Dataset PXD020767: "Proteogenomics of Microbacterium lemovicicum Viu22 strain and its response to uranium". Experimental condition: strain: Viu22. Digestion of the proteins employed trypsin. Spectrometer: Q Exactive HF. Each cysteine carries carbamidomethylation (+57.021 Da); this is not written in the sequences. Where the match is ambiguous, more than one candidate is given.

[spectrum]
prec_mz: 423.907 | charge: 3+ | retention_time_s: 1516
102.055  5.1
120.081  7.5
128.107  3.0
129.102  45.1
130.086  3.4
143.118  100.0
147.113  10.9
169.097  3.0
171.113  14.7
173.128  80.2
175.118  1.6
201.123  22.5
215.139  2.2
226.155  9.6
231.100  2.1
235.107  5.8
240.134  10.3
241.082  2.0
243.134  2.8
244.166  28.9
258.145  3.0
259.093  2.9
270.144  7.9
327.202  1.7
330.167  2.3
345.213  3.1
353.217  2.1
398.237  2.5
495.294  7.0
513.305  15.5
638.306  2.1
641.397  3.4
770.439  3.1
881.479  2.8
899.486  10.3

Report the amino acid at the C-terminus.
K = lysine.

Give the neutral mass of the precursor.
1268.699 Da = 3 × (m/z − 1.00728).

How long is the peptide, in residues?
12 residues in total.

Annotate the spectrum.
y1: 147.11
y2: 244.17
y3: 345.21
y5: 513.31
y6: 641.40
y7: 770.44
y8: 899.49
b2: 171.11
b3: 258.15
y1-H2O: 129.10
y1-NH3: 130.09
y2-H2O: 226.16
y3-H2O: 327.20
y4-H2O: 398.24
y5-H2O: 495.29
y8-H2O: 881.48
b3-H2O: 240.13
b4-H2O: 353.22
a2: 143.12
int. PA: 169.10
int. SL-CO: 173.13
int. SL: 201.12
int. LE-CO: 215.14
int. EE-CO: 231.10
int. EE-H2O: 241.08
int. LE: 243.13
int. EE: 259.09
int. PAT: 270.14
int. SLE: 330.17
imm(E): 102.06

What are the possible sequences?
{"AVSLEEKPATPK": 0.99}

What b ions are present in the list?
b2 and b3.

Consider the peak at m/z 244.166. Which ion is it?
Identity of m/z 244.166: y2 - the last 2 residues (PK), charge 1+.

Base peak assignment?
The peak at m/z 143.118 is assigned to a2, which represents the first 2 residues (AV), charge 1+, minus CO.